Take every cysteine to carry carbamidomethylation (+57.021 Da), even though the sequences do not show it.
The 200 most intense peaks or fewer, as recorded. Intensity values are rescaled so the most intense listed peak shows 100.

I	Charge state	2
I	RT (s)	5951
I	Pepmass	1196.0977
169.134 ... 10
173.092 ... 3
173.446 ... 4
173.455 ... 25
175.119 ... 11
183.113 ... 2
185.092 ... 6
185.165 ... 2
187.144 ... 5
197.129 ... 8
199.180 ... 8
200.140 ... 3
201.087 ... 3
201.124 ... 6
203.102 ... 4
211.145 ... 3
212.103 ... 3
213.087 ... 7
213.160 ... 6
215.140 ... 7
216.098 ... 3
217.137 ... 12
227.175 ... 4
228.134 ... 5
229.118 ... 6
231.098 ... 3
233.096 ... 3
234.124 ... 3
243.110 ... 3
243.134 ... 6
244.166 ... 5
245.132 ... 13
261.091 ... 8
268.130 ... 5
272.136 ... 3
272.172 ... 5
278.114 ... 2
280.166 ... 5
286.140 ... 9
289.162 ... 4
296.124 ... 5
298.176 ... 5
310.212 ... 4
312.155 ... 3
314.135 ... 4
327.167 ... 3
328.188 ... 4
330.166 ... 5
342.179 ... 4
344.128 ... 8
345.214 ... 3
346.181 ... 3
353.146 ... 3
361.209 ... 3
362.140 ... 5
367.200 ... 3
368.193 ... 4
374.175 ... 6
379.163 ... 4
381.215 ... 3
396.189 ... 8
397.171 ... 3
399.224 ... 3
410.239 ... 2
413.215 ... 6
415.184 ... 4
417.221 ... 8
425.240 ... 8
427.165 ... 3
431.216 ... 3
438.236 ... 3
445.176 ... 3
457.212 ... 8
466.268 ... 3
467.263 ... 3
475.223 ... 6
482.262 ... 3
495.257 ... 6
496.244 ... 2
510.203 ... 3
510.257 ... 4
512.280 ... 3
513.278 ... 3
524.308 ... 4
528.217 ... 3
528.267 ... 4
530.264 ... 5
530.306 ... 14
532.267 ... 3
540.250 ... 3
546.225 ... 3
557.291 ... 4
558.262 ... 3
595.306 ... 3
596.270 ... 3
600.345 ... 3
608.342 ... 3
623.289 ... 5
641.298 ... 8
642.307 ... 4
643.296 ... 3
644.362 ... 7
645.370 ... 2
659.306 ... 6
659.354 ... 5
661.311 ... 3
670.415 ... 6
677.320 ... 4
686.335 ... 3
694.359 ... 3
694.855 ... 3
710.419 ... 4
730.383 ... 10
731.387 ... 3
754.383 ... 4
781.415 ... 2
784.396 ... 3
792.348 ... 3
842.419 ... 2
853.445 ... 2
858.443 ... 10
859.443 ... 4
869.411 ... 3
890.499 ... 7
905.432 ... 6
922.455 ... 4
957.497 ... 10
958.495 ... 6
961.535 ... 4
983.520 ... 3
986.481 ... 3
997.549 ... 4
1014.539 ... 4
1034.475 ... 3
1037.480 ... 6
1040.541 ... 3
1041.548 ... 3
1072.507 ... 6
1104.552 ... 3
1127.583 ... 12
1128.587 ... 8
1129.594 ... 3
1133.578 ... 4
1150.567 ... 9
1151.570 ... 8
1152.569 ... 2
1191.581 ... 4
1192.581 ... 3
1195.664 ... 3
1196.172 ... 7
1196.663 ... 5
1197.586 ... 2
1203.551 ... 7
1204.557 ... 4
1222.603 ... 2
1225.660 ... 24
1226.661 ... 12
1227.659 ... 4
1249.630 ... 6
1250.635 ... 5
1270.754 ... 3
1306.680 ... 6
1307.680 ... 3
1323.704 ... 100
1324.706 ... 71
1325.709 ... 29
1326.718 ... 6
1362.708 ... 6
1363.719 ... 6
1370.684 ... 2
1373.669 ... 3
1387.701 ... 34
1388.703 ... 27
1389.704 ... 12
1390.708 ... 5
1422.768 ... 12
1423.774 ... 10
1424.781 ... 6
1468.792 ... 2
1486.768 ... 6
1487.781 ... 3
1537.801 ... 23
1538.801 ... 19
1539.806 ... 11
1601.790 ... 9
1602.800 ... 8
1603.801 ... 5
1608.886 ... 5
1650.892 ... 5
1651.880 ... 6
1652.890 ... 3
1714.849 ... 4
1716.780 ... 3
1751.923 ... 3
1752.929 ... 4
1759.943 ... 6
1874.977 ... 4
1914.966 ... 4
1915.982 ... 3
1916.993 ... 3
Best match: LMETTTIDVPVSM[Oxidation]VQAEIQNR
Match confidence: 99%
Mods: oxidation on M13 | Monoisotopic mass: 2390.1821 Da | Mass error: -0.5 ppm | Bonds covered: 16 of 20 | Organism: Fusobacterium nucleatum | Residues the ladder does not order: L1-M2, P10-V11, M13-V14
Interpreted peaks: y1 = 175.119 | a2 = 217.137 | b2 = 245.132 | y2-17 = 272.136 | y2 = 289.162 | int. DVP = 312.155 | int. IDV = 328.188 | int. TID = 330.166 | int. MET-18 = 344.128 | a3 = 346.181 | int. MET = 362.140 | b3 = 374.175 | y3 = 417.221 | int. IDVP = 425.240 | int. TTID = 431.216 | b4-18 = 457.212 | b4 = 475.223 | int. PVSM[Oxidation]V = 530.264 | y4 = 530.306 | b5-18 = 558.262 | b6-18 = 659.306 | y5 = 659.354 | b6 = 677.320 | y12(2+) = 694.359 | y12(2+) M+1 = 694.855 | y6 = 730.383 | y6 M+1 = 731.387 | y7 = 858.443 | y7 M+1 = 859.443 | b8 = 905.432 | b9-18 = 986.481 | y9 = 1104.552 | y10-64 = 1127.583 | y10-64 M+1 = 1128.587 | y10-64 M+2 = 1129.594 | y10 = 1191.581 | y10 M+1 = 1192.581 | y12-64 = 1323.704 | y12-64 M+1 = 1324.706 | y12-64 M+2 = 1325.709 | y12-64 M+3 = 1326.718 | y12-17 = 1370.684 | y12 = 1387.701 | y12 M+1 = 1388.703 | y12 M+2 = 1389.704 | y12 M+3 = 1390.708 | y13-64 = 1422.768 | y13-64 M+1 = 1423.774 | y13-64 M+2 = 1424.781 | y13 = 1486.768 | y13 M+1 = 1487.781 | y14-64 = 1537.801 | y14-64 M+1 = 1538.801 | y14-64 M+2 = 1539.806 | y14 = 1601.790 | y14 M+1 = 1602.800 | y14 M+2 = 1603.801 | y15-64 = 1650.892 | y16-64 = 1751.923 | y16-64 M+1 = 1752.929

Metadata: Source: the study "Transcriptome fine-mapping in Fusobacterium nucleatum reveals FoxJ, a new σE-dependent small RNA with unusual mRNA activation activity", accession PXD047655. The origin of the sample is Fusobacterium nucleatum subsp. nucleatum ATCC 23726. Recorded for this sample: strain: ATCC 23726; material: cells; genome: NZ_CP028109.1. Cleaved with trypsin. Note that the data were acquired on Orbitrap Fusion with HCD fragmentation.